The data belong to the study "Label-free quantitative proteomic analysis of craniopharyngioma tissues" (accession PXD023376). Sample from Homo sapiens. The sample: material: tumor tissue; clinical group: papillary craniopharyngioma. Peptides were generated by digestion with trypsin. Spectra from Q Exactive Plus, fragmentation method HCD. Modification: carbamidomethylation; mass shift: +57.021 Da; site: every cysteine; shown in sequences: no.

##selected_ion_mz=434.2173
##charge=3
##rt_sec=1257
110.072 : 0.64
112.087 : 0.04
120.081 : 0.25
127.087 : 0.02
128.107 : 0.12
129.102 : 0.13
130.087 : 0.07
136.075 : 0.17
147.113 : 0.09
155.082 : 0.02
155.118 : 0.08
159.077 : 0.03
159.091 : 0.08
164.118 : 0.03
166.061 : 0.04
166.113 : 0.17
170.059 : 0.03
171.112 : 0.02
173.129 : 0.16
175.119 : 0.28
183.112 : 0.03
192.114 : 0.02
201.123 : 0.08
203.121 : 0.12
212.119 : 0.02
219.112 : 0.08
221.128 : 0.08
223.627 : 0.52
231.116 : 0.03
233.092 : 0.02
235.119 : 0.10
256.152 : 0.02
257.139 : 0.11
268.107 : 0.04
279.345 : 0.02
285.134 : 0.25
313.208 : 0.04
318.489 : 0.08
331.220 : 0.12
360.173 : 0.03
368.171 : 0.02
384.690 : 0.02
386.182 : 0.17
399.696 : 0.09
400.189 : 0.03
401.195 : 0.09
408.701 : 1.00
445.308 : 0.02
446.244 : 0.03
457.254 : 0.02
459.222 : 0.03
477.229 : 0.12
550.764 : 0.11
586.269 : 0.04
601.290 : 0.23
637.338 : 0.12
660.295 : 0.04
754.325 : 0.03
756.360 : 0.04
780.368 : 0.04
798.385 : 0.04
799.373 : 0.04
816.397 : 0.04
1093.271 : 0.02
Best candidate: VTFHPTGDDRR, probability 99%
Mods: none
Precursor error: -1.5 ppm
Share of listed intensity explained: 73%
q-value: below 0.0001
Protein: Collagen alpha-1(XII) chain (COL12A1, Q99715)
Position in protein: 1119-1129
Protein's organism: Homo sapiens
Peak identities:
- y_7²⁺, 408.701
- Imm-H, 110.072
- y_3²⁺, 223.627
- y_1, 175.119
- FH internal, 285.134
- Imm-F, 120.081
- y_10²⁺, 601.290
- y_2²⁺, 166.113
- TFH internal, 386.182
- a_2, 173.129
- y_8²⁺, 477.229
- y_2, 331.220
- y_9²⁺, 550.764
- FH-CO internal, 257.139
- HP internal, 235.119
- y_7-H2O²⁺, 399.696
- y_10³⁺, 401.195
- b_2, 201.123
- y_8³⁺, 318.489
- y_7-H2O, 798.385
- y_7-NH3, 799.373
- y_7, 816.397
- Imm-R-NH3, 112.087
- y_2-H2O, 313.208
- TG internal, 159.077
- y_6²⁺, 360.173
- y_7-NH3²⁺, 400.189
- b_2-H2O, 183.112
- y_3, 446.244
- TFH-H2O internal, 368.171